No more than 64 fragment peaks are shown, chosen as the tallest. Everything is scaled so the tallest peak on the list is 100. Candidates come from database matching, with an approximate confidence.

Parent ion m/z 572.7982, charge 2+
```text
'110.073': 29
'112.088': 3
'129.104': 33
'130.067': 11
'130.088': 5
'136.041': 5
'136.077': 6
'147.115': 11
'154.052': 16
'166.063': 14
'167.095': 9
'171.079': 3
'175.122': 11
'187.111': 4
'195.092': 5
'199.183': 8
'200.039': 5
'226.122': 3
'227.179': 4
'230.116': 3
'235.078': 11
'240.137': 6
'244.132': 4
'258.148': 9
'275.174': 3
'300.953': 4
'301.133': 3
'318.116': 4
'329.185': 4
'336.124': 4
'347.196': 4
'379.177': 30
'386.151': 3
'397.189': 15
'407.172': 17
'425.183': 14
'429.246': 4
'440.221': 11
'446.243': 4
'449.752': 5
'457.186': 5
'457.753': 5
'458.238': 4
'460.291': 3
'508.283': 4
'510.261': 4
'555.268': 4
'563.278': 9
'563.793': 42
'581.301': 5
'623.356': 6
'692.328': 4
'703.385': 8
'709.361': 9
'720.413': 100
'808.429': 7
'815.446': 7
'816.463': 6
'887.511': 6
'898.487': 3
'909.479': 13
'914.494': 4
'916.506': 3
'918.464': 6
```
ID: ETGHPYTALR 0.99
Mods: none | Mass error: +12.7 ppm | Share of listed intensity explained: 44% | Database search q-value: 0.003 | Protein match: NmrA family NAD(P)-binding protein (KII88_00450, A0AB35FWK6)
Annotation: immonium H 110.073; immonium R-NH3 112.088; immonium Y 136.077; y1 175.122; a4 397.189; b4-H2O 407.172; b4 425.183; y7++ 429.246; y8++ 457.753; y4 460.291; y9++ 508.283; precursor-H2O++ 563.793; y5 623.356; y6-NH3 703.385; y6 720.413; y8 914.494

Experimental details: Sample details: material: bacterial cells; medium: meat simulation medium; time: exponential growth phase. Proteins were digested with trypsin. Fragmentation: HCD; instrument: Q Exactive HF-X.